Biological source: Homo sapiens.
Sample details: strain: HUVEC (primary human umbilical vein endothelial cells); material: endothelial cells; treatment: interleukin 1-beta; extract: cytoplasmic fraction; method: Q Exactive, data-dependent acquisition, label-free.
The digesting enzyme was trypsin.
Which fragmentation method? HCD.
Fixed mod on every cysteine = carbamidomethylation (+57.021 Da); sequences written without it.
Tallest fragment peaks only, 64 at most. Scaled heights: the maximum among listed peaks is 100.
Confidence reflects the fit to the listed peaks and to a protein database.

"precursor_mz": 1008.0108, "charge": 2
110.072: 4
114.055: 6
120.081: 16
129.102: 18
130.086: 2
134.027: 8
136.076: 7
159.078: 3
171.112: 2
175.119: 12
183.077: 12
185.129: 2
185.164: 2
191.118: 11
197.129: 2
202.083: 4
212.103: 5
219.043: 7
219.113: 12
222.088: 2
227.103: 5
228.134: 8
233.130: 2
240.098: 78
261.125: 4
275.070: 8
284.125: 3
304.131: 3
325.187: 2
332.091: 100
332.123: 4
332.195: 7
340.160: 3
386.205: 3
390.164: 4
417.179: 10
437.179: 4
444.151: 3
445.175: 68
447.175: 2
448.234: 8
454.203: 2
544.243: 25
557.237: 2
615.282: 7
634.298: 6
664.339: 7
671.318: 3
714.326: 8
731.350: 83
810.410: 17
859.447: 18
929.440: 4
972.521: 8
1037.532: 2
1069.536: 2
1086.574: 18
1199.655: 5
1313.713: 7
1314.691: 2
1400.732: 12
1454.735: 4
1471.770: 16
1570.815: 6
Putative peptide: (+43.01)-ACGLVASNLNLKPGECLR [very strong, 99%]
Mods: carbamylation on the N-terminus
Formula: C83H143N27O27S2
Mass error: -0.9 ppm
Bond coverage: 10 of 17
Protein: Galectin-1 (LGALS1, P09382)
Taxon: Homo sapiens
Explained peaks:
175.119	y(1)
284.125	internal PGE
386.205	internal ASNL
444.151	internal PGEC
448.234	y(3)
557.237	internal PGECL
634.298	y(5)
714.326	y(6)-NH3
731.350	y(6)
859.447	y(7)
972.521	y(8)
1069.536	y(9)-NH3
1086.574	y(9)
1199.655	y(10)
1400.732	y(12)
1454.735	y(13)-NH3
1471.770	y(13)